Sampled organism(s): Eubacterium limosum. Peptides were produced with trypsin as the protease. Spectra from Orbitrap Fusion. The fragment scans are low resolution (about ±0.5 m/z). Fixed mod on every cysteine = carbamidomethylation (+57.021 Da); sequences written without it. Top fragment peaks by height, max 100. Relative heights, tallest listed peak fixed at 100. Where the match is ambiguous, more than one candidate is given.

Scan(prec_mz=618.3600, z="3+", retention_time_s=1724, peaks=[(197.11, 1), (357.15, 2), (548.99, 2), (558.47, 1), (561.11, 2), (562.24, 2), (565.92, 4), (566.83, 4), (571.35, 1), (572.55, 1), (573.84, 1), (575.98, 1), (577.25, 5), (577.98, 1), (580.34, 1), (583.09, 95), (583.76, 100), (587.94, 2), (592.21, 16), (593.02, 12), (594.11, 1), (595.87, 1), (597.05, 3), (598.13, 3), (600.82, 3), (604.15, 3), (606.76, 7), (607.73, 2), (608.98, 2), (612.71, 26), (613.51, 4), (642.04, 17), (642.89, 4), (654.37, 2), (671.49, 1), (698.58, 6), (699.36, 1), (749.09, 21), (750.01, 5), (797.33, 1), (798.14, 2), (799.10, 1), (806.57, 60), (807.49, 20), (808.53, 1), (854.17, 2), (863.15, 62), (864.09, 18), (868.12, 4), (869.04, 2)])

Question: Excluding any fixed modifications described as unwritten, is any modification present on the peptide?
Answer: No, none to report.

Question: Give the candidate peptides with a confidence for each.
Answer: KIDTIVSLAQLPENRR
Reliability: confident, 99%

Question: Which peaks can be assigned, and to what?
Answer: y11(2+) = 642.04, y12(2+) = 698.58, y13(2+) = 749.09, y14(2+) = 806.57, y15(2+) = 863.15, b11-H2O(2+) = 583.09, b11(2+) or y10(2+) = 592.21, parent-H2O(3+) = 612.71

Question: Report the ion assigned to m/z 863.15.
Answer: m/z 863.15, ion y15(2+), the last 15 residues (IDTIVSLAQLPENRR), charge 2+.

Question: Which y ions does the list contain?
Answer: y11, y12, y13, y14 and y15.

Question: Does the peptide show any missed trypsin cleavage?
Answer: The sequence shows 2: after K1 and R15.